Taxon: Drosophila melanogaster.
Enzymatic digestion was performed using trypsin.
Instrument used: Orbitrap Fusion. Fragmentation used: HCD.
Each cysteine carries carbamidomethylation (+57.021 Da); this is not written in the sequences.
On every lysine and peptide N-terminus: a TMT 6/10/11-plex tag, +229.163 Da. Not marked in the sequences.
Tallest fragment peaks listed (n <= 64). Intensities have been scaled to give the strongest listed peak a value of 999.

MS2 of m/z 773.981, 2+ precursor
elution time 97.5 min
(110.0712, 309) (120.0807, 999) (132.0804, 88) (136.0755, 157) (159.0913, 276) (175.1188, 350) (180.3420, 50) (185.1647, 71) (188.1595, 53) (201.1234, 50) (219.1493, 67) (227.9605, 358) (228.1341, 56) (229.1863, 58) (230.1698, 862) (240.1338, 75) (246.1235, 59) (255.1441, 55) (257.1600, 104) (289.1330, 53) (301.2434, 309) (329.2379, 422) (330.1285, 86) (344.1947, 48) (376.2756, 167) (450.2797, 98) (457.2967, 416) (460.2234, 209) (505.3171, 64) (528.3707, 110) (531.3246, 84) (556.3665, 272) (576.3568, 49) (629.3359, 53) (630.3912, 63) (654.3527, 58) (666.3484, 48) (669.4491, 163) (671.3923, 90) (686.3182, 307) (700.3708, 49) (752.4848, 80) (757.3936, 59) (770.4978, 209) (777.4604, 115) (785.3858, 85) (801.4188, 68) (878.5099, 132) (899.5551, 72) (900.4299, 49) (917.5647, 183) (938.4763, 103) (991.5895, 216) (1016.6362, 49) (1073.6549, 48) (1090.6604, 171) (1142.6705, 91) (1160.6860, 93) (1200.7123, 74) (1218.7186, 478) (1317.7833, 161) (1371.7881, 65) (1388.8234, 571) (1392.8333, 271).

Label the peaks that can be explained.
175.1188: y1 +R, 531.3246: y5, 630.3912: y6 +V, 777.4604: y7 +F, 878.5099: y8 +T, 991.5895: y9 +L, 1090.6604: y10 +V, 1218.7186: y11 +Q, 329.2379: b1 +V, 457.2967: b2 +Q, 556.3665: b3 +V, 669.4491: b4 +L, 770.4978: b5 +T, 917.5647: b6 +F, 1016.6362: b7 +V, 1073.6549: b8 +G, 1160.6860: b9 +S, 257.1600: y2-NH3, 1200.7123: y11-H2O, 752.4848: b5-H2O, 899.5551: b6-H2O, 1142.6705: b9-H2O, 301.2434: a1, 528.3707: a3, 201.1234: SL internal, 228.1341: QV internal, 120.0807: Imm-F, 230.1698: intact tag

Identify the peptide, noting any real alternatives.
{"VQVLTFVGSLVR": "99%"}